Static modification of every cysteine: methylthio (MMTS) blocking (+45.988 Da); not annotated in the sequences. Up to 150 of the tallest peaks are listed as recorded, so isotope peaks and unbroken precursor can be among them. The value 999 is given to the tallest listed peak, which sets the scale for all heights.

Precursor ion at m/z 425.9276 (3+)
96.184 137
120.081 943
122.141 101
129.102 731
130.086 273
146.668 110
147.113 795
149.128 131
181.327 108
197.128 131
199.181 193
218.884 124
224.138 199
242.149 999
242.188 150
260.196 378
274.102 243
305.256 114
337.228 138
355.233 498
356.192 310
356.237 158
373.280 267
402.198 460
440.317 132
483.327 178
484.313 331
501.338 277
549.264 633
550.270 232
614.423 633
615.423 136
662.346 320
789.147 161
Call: KSADFLLQLLK
Est. probability: 0.99
Chemical formula: C60H102N14O16 | Monoisotopic mass: 1274.7598 Da | Error: +0.9 ppm | Explained intensity: 79% | Cleavages seen: 7 of 10 | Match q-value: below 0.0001 | Protein: Large ribosomal subunit protein uL22 (RpL17, Q0PXV9) | Measured neutral mass: 1274.761 Da | Order not shown by the fragments: K1-D4
Fragment assignments:
120.081 → F immonium
129.102 → y1-H2O
130.086 → y1-NH3
147.113 → y1
242.149 → internal-LQ
260.196 → y2
274.102 → internal-SAD
355.233 → internal-LLQ
356.237 → internal-LLQ isotope
373.280 → y3
402.198 → b4
483.327 → y4-H2O
484.313 → y4-NH3
501.338 → y4
549.264 → b5
550.270 → b5 isotope
614.423 → y5
615.423 → y5 isotope
662.346 → b6

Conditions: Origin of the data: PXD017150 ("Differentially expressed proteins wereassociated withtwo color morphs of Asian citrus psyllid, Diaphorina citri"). The specimen is from Diaphorina citri. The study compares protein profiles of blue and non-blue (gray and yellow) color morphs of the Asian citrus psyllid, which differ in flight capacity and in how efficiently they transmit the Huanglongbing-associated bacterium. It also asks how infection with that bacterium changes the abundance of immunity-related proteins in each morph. The protease here was trypsin. MS/MS acquired on Q Exactive.